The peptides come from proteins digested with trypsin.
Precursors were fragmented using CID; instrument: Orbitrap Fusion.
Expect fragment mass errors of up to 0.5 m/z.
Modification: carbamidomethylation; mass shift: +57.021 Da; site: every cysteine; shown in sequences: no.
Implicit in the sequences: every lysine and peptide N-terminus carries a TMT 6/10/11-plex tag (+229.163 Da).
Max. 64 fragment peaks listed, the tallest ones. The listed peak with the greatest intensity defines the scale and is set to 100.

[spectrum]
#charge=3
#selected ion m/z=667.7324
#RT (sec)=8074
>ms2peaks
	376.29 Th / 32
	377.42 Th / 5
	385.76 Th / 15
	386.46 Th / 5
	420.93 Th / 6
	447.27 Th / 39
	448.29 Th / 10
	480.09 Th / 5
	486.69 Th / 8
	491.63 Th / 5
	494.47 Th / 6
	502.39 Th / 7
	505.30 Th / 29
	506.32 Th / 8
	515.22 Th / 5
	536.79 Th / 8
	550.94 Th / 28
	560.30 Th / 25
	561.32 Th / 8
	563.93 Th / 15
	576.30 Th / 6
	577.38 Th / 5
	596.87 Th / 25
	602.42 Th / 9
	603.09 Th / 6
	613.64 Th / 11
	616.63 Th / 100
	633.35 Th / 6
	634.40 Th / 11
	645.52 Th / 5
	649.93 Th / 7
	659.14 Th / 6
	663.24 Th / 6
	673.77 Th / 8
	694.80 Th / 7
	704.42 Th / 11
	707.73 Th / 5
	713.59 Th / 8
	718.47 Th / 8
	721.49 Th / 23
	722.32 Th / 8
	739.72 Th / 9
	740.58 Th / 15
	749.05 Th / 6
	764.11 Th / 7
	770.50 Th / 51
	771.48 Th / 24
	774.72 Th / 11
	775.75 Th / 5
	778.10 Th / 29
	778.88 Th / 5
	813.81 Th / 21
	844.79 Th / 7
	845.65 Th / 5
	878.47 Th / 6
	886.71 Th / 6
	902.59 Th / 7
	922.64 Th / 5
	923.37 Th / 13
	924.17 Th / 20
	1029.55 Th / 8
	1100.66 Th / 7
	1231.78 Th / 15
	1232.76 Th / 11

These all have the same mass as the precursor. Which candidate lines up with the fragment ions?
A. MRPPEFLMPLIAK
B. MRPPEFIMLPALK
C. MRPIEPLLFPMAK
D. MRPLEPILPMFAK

Answer: A

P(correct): 0.99
Fragment annotation:
| m/z | ion |
|---|---|
| 376.29 | y1 |
| 377.42 | y1 isotope |
| 385.76 | y5++ |
| 447.27 | y2 |
| 448.29 | y2 isotope |
| 494.47 | b6++ |
| 550.94 | b7++ |
| 560.30 | y3 |
| 561.32 | y3 isotope |
| 616.63 | b8++ |
| 721.49 | b10++ |
| 770.50 | y5 |
| 771.48 | y5 isotope |
| 778.10 | b11++ |
| 813.81 | b12++ |
| 1100.66 | b7 |